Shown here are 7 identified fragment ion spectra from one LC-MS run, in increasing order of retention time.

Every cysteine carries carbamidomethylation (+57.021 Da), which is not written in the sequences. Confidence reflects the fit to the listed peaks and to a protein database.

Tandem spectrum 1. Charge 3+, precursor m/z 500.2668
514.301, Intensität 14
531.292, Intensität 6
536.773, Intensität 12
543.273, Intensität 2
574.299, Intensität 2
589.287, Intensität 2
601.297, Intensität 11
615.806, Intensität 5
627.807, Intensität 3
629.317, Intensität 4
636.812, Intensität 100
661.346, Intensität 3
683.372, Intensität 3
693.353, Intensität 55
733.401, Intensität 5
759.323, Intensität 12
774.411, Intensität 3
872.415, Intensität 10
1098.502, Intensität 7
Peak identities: 514.30 is y4, 629.32 is y5, 536.77 is y9 2+, 601.30 is y10 2+, 636.81 is y11 2+, 693.35 is y12 2+, 627.81 is y11-H2O 2+
Putative peptide: ILAESAREDLPER - very strong, 99%
Precursor neutral mass: 1497.779 Da

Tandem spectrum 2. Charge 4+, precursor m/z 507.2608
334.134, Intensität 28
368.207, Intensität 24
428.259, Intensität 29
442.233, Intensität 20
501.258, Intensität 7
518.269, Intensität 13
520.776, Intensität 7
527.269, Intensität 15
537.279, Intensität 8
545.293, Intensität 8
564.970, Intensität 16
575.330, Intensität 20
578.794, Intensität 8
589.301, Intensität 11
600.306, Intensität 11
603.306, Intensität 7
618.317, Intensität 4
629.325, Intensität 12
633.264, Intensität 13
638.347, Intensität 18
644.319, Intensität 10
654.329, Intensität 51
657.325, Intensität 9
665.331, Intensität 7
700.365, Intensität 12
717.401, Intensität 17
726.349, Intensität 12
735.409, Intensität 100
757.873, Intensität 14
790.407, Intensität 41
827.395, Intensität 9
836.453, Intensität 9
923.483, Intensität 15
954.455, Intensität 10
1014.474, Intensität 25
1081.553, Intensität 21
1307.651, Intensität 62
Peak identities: 638.35 is y5, 735.41 is y6, 368.21 is y6 2+, 836.45 is y7, 923.48 is y8, 1081.55 is y10, 1307.65 is y12, 654.33 is y12 2+, 790.41 is y15 2+, 527.27 is y15 3+, 564.97 is y16 3+, 603.31 is y17 3+, 334.13 is b3, 717.40 is y6-H2O, 442.23 is internal SKPE, 589.30 is internal PTKDF
Putative peptide: AFDLGSKPEGTSTPTKDFK - very strong, 99%
Precursor neutral mass: 2025.014 Da

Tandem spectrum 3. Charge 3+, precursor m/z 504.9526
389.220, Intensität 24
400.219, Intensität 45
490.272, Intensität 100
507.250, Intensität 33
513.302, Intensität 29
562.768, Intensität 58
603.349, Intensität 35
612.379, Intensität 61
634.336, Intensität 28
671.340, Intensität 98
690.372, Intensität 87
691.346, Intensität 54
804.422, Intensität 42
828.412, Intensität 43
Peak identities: 389.22 is y3, 603.35 is y5, 690.37 is y6, 804.42 is y7, 513.30 is b5, 612.38 is b6, 400.22 is internal VKGD
Putative peptide: IVKGDVPNSLTDVR - strong, 90%
Precursor neutral mass: 1511.836 Da

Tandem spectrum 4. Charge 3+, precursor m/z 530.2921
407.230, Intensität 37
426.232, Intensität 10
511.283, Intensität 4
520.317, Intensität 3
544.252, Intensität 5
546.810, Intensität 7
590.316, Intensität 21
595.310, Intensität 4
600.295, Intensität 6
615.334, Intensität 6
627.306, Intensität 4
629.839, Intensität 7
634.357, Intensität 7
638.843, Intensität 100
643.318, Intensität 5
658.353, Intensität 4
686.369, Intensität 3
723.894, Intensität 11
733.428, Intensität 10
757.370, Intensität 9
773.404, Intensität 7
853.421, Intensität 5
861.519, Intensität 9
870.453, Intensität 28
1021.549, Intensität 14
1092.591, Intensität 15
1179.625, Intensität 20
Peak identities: 407.23 is y3, 520.32 is y4, 634.36 is y5, 733.43 is y6, 861.52 is y7, 1021.55 is y8, 511.28 is y8 2+, 1092.59 is y9, 1179.63 is y10, 590.32 is y10 2+, 638.84 is y11 2+, 723.89 is y13 2+, 629.84 is y11-H2O 2+
Putative peptide: AAGLPSACKVNIPYK - very strong, 99%
Precursor neutral mass: 1587.854 Da

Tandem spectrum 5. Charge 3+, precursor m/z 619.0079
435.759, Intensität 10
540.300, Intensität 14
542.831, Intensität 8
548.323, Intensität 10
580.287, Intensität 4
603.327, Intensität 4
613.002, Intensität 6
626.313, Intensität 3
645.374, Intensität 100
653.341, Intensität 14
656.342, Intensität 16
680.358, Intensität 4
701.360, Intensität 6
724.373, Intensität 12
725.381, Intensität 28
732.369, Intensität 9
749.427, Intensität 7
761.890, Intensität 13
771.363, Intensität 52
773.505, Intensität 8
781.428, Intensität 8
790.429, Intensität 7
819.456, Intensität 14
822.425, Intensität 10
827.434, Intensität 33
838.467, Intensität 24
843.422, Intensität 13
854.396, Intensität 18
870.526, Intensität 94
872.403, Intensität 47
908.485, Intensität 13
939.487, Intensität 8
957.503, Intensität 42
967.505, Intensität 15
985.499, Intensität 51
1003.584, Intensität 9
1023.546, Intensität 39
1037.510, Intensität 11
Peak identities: 548.32 is y4, 645.37 is y5, 870.53 is y7, 435.76 is y7 2+, 542.83 is y9 2+, 656.34 is b6, 771.36 is b7, 872.40 is b8, 985.50 is b9, 854.40 is b8-H2O, 957.50 is a9, 613.00 is parent-H2O 3+
Putative peptide: VRGDLDDTLPKPYLPR - strong, 90%
Precursor neutral mass: 1854.002 Da

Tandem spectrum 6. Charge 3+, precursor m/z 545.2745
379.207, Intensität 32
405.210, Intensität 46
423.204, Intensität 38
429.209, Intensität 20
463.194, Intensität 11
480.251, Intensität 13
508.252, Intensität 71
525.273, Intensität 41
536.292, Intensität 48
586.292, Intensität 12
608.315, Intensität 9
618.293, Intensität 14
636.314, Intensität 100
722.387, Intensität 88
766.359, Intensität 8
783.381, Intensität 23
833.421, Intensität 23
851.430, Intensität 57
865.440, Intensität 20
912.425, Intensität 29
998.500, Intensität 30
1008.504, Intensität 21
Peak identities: 722.39 is y5, 851.43 is y6, 998.50 is y7, 379.21 is b4, 508.25 is b5, 636.31 is b6, 783.38 is b7, 912.43 is b8, 405.21 is y3-H2O, 833.42 is y6-H2O, 618.29 is b6-H2O, 766.36 is b7-NH3, 608.32 is a6
Putative peptide: HAIGEQFEWIEFK - strong, 90%
Precursor neutral mass: 1632.802 Da

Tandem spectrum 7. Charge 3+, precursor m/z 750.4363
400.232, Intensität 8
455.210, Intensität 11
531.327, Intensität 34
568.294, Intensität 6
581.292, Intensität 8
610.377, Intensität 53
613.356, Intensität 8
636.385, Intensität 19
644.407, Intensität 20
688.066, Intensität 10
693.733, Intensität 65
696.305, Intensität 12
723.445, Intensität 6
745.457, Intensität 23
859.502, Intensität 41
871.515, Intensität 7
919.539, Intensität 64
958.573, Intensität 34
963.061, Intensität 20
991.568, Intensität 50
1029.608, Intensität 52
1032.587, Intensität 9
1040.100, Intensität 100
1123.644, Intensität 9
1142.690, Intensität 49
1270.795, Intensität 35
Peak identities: 531.33 is y5, 644.41 is y6, 745.46 is y7, 859.50 is y8, 958.57 is y9, 1029.61 is y10, 1142.69 is y11, 1270.80 is y12, 919.54 is y17 2+, 963.06 is y18 2+, 991.57 is y19 2+, 1040.10 is y20 2+, 693.73 is y20 3+, 581.29 is internal PGSPLE
Putative peptide: VAPGSPLEDIKLAVNTIGSLVR - very strong, 99%
Precursor neutral mass: 2248.287 Da

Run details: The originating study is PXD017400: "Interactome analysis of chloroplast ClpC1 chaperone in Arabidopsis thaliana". Taxon: Arabidopsis thaliana. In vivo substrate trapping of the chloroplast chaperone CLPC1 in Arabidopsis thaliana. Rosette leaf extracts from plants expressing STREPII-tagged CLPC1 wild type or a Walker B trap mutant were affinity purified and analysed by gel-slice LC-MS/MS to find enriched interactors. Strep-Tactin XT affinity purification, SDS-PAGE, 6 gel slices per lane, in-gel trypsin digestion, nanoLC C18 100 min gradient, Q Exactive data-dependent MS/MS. Sample details: material: rosette leaf, StrepTactin affinity eluate. Digested with trypsin. The mass spectrometer was Q Exactive.